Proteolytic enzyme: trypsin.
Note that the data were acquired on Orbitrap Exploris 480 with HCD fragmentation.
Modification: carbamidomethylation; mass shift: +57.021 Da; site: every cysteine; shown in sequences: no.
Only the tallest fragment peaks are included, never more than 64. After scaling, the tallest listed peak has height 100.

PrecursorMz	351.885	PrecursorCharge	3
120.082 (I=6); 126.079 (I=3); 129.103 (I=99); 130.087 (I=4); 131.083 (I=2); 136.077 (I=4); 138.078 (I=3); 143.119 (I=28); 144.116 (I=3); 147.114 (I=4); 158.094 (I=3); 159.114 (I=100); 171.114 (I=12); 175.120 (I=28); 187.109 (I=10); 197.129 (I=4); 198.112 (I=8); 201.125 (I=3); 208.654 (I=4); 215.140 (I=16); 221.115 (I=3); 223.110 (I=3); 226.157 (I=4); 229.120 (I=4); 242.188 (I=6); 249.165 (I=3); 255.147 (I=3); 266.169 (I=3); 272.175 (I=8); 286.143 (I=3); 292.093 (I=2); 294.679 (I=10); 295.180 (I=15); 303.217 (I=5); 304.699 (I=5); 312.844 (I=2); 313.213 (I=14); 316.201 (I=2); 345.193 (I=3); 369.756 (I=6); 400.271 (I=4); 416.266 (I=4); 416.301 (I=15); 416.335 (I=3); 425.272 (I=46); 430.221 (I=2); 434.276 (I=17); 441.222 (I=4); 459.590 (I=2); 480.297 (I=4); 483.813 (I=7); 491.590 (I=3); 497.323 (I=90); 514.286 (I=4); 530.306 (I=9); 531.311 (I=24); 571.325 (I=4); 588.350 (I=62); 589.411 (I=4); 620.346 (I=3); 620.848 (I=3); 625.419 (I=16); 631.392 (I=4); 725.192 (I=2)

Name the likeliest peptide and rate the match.
SVEIKPKPR
Assignment confidence: 99%
Alternative assignments: n/a

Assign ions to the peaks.
y(1)-17 at 158.094 | a(2) at 159.114 | y(1) at 175.120 | b(2) at 187.109 | internal-VE-28 at 201.125 | internal-KP at 226.157 | internal-VE at 229.120 | internal-IK at 242.188 | y(4)^2+ at 249.165 | y(2)-17 at 255.147 | y(2) at 272.175 | y(5)-17^2+ at 304.699 | y(5)^2+ at 313.213 | y(6)^2+ at 369.756 | y(3) at 400.271 | y(7)-18^2+ at 425.272 | y(7)^2+ at 434.276 | y(4)-17 at 480.297 | y(8)^2+ at 483.813 | y(4) at 497.323 | y(5) at 625.419

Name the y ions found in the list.
y1, y2, y3, y4, y5, y6, y7 and y8.